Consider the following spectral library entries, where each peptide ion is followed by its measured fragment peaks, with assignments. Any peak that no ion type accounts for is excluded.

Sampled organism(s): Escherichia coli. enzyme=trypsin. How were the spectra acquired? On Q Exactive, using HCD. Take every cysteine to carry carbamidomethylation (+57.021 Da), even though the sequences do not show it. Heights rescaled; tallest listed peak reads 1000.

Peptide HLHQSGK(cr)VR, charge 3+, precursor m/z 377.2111
101.071, 333 "imm Q"
110.072, 1000 "imm H"
112.087, 30 "imm R-NH3"
158.092, 71 "y1-NH3"
175.119, 313 "y1"
194.608, 156 "b3++"
223.155, 134 "a2"
251.151, 389 "b2"
254.150, 54 "internal GK(cr)"
257.162, 64 "y2-NH3"
258.638, 109 "b4++"
274.187, 239 "y2"
341.182, 105 "internal SGK(cr)"
362.709, 126 "y6-H2O++"
370.199, 716 "b3-H2O"
371.537, 141 "p-NH3+++"
371.870, 161 "p-NH3+++ iso1"
388.209, 124 "b3"
470.308, 77 "y3"
527.330, 384 "y4"
614.363, 446 "y5"
725.392, 132 "y6-NH3"
742.420, 88 "y6"
Posterior probability: 99%